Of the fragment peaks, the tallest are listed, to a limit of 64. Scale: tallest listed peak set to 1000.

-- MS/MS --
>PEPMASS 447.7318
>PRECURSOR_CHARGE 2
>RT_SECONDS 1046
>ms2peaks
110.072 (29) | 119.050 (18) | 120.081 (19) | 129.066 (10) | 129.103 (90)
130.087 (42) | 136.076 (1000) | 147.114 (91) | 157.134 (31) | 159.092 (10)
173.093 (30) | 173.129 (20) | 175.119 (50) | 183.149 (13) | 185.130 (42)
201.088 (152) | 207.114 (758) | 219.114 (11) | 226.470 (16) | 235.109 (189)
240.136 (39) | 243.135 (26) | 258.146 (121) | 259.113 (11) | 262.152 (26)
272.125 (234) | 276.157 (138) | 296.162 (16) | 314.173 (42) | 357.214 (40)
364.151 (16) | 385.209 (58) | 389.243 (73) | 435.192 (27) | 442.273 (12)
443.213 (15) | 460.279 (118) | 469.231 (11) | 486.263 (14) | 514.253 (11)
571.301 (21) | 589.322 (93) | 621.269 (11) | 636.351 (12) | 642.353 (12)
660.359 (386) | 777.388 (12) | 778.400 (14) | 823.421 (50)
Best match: AYAEALEK
Probability correct: 0.99
Error: -0.4 ppm
Intensity explained: 90%
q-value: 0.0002
Neutral mass: 893.449 Da
Residues whose order the peaks leave open: none
Fragment annotation:
147.11: y1
276.16: y2
389.24: y3
460.28: y4
589.32: y5
660.36: y6
823.42: y7
235.11: b2
435.19: b4
129.10: y1-H2O
130.09: y1-NH3
258.15: y2-H2O
442.27: y4-H2O
642.35: y6-H2O
207.11: a2
157.13: int(AL-CO)
173.09: int(AE-CO)
185.13: int(AL)
201.09: int(AE)
243.14: int(LE)
272.13: int(AEA)
296.16: int(EAL-H2O)
314.17: int(EAL)
364.15: int(YAE)
385.21: int(AEAL)
443.21: int(EALE)
136.08: immonium Y

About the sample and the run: Digestion: trypsin. Fragmentation method: HCD.